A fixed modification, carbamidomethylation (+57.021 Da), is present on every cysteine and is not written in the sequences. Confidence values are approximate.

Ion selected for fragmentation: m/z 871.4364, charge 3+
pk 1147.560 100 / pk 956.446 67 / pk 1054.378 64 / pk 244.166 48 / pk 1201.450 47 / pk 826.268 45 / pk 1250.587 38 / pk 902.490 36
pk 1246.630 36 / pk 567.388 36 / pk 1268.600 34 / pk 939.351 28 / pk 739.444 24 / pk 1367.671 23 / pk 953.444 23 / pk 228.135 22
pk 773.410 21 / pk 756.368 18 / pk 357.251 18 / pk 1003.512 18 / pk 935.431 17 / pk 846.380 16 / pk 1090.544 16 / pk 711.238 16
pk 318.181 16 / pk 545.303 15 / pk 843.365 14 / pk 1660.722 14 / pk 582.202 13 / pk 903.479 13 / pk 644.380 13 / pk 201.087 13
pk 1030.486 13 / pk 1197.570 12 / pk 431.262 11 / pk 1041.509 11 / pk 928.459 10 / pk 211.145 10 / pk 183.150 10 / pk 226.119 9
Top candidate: INTAMNGHLPFAVVGSTEEVNIGNK (prob. 0.90)
Mods: none
Formula: C113H182N32O37S
Theoretical neutral mass: 2611.3064 Da
Cleavages seen: 10 of 24
From protein: Septin (septin10, Q568B3)
Location: 225-249
Residues whose order the peaks leave open: I1-N2, T3-V13, T17-E18, G23-K25
Fragment annotation: y3 at 318.181 | y4 at 431.262 | y5 at 545.303 | y6 at 644.380 | y7 at 773.410 | y9 at 1003.512 | y10 at 1090.544 | y11 at 1147.560 | y12 at 1246.630 | b2 at 228.135 | b9-NH3 at 935.431 | b12-NH3 at 1250.587

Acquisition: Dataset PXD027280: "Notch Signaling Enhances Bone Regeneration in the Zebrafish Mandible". The sample analysed here came from Danio rerio. Homogenized mandible tissue protein (200 µg) digested by FASP with LysC and trypsin, C18 desalted; nanoUPLC 180 min reversed-phase gradient on Q Exactive HF, positive ESI, Top15 data-dependent HCD. Conditions of this sample: material: regenerating mandible tissue. The digest was prepared with trypsin. Run on Q Exactive HF. Where isotope peaks gave a fragment's charge, it was converted to its singly charged m/z.